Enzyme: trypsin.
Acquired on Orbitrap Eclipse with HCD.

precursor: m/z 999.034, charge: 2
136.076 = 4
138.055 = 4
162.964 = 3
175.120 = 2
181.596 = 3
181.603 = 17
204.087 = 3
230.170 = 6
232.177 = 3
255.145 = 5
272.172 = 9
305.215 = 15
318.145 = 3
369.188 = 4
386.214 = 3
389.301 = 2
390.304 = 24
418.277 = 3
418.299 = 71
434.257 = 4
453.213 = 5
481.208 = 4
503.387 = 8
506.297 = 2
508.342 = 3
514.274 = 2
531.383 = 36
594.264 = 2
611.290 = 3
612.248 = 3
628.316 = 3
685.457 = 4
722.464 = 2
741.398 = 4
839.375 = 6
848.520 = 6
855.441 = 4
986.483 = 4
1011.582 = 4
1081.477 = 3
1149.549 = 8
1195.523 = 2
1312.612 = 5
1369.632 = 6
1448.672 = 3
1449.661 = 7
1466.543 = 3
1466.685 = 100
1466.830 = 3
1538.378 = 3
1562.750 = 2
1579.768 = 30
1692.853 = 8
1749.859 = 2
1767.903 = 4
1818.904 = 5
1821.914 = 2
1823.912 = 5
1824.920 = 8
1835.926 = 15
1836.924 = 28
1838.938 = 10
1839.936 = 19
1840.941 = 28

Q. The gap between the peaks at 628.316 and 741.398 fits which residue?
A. Gap 113.082: leucine or isoleucine (L/I), residue mass 113.084.

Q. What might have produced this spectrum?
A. (tmtpro)-LLPGYYMNLNQNPR - 0.99

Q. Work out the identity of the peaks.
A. imm. Y (136.076); y1 (175.120); y2-NH3 (255.145); y2 (272.172); cleaved tag (305.215); internal PGY (318.145); y3-NH3 (369.188); y3 (386.214); a1 (390.304); b1 (418.299); internal PGYY (481.208); a2 (503.387); y4 (514.274); b2 (531.383); y5-NH3 (611.290); internal PGYYM (612.248); y5 (628.316); b4 (685.457); y6 (741.398); b5 (848.520); y7 (855.441); y8 (986.483); b6 (1011.582); y9 (1149.549); y10 (1312.612); y11 (1369.632); y12-NH3 (1449.661); y12 (1466.685); y13-NH3 (1562.750); y13 (1579.768)

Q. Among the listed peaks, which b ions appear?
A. b1, b2, b4, b5 and b6.